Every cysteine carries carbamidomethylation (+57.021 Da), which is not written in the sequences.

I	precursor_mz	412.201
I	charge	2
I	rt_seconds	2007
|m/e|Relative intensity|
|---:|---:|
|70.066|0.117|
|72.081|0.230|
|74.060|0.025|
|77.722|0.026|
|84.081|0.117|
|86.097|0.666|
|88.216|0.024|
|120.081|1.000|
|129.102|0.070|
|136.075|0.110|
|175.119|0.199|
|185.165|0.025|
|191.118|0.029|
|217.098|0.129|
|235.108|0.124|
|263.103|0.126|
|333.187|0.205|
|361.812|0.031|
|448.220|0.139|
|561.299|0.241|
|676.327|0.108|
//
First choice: FDLDSAR
Confidence in the match: high
Modified residues: none
Calculated monoisotopic mass: 822.3872 Da
Matched intensity: 75%
Measured neutral mass: 822.387 Da
Interpreted peaks: 86.10 immonium L/I, 120.08 immonium F, 175.12 y1+, 235.11 a2+, 263.10 b2+, 333.19 y3+, 448.22 y4+, 561.30 y5+, 676.33 y6+

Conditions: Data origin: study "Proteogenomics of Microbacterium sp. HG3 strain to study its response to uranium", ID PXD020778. Sample species: Microbacterium sp. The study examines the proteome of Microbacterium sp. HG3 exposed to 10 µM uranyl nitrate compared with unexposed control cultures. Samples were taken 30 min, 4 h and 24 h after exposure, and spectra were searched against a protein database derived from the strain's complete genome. Conditions of this sample: strain: HG3. The protein sample was treated with trypsin for digestion. Acquisition instrument: Q Exactive HF.